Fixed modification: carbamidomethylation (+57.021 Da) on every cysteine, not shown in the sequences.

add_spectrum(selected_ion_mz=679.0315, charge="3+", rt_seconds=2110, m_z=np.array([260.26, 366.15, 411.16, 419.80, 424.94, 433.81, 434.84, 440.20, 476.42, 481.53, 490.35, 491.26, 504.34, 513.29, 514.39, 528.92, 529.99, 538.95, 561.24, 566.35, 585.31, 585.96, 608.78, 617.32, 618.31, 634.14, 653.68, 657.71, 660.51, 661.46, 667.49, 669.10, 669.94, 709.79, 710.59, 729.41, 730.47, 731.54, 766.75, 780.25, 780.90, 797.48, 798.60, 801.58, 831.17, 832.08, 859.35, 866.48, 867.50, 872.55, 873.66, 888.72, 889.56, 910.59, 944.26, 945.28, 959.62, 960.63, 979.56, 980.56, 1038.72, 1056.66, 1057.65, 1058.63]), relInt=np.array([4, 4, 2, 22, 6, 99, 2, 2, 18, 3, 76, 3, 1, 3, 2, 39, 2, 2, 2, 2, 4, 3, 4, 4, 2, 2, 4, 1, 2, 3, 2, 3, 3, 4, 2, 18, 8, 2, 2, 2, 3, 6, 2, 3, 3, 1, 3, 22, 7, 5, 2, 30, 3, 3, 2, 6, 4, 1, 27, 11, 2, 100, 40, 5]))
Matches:
1) NREISEHIPSAALIEDIK (99%)
Mods: none; Molecular formula: C88H147N25O30; Theoretical neutral mass: 2034.0746 Da; Intensity explained: 77%; From protein: Small ribosomal subunit protein uS9 (rpsI, P21470); Location: 32-49; Measured neutral mass: 2034.073 Da; Specificity: one end was not made by the enzyme; Residues whose order the peaks leave open: N1-I4, S5-E6, A12-L13, I14-E15
Fragment annotation: 260.26 is y2; 617.32 is y5; 801.58 is y7; 872.55 is y8; 959.62 is y9; 1056.66 is y10; 528.92 is y10++; 585.31 is y11++; 513.29 is b4; 729.41 is b6; 866.48 is b7; 433.81 is b7++; 979.56 is b8; 490.35 is b8++; 831.17 is b15++; 888.72 is b16++; 945.28 is b17++; 867.50 is b7 iso1; 873.66 is y8 iso1; 960.63 is y9 iso1; 980.56 is b8 iso1; 1057.65 is y10 iso1

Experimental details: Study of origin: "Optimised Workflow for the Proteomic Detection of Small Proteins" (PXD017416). Taxonomy: Bacillus subtilis subsp. subtilis str. 168. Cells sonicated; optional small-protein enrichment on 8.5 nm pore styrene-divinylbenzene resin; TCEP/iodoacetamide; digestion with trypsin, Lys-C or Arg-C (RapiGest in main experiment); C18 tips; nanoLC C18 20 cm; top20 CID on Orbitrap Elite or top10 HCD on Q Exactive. Conditions of this sample: strain: 168 trp+; material: cells (intracellular proteins); extract: Lys-C digest; method: LTQ Orbitrap Elite, CID. Enzymatic digestion was performed using trypsin. Fragmentation used: CID. The fragment scans are low resolution (about ±0.5 m/z).